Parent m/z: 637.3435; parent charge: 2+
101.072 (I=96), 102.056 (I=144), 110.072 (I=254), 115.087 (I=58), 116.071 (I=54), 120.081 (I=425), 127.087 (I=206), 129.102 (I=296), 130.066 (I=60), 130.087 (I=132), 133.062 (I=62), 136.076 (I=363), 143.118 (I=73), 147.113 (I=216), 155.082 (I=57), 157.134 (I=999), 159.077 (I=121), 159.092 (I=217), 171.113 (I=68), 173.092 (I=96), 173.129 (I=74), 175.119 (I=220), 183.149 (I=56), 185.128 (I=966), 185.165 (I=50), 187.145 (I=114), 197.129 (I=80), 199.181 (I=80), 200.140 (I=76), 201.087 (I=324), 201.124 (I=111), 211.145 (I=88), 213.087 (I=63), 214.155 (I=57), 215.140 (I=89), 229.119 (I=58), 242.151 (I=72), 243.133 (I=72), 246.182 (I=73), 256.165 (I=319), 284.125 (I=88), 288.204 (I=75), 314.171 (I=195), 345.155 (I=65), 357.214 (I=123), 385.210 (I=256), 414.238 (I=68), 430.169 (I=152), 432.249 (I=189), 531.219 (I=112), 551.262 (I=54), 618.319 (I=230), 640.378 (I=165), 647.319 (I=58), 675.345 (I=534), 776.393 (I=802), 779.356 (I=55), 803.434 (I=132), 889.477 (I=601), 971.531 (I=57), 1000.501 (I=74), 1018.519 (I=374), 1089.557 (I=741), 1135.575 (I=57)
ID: ALAELTGWE[Carbamidomethyl]VK
Estimated confidence: 90%
Chemical formula: C58H92N14O18; Explained intensity: 71%; Source protein: Succinate--CoA ligase [ADP-forming] subunit alpha (sucD, Q51567); Protein positions: 283-293; Taxon: Pseudomonas aeruginosa; Residues the ladder does not order: A1-L2
Matched peaks: 102.056 = E immonium, 129.102 = y1-H2O, 130.087 = y1-NH3, 147.113 = y1, 157.134 = a2, 159.077 = internal TG, 159.092 = W immonium, 173.092 = internal AE-CO, 185.128 = b2, 187.145 = internal LT-CO, 197.129 = internal LT-H2O, 201.087 = internal AE, 215.140 = internal LT, 243.133 = internal EL, 246.182 = y2, 256.165 = b3, 314.171 = internal LAE, 345.155 = internal TGW, 357.214 = a4, 385.210 = b4, 414.238 = y3-H2O, 430.169 = internal GWE[Carbamidomethyl], 432.249 = y3, 531.219 = internal TGWE[Carbamidomethyl], 618.319 = y4, 675.345 = y5, 776.393 = y6, 889.477 = y7, 1000.501 = y8-H2O, 1018.519 = y8, 1089.557 = y9

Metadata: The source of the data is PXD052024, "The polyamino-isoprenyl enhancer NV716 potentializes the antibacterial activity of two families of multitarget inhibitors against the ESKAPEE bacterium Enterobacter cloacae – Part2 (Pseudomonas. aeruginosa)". Sample: Pseudomonas aeruginosa BWHPSA046. The sample: strain: PAO1; material: total cell lysate; extract: streptavidin enrichment of desthiobiotin-clicked proteins. The proteins had been digested by trypsin. Measured on Q Exactive Plus. Processing: isotope clusters collapsed and converted to charge 1; other peaks left as measured.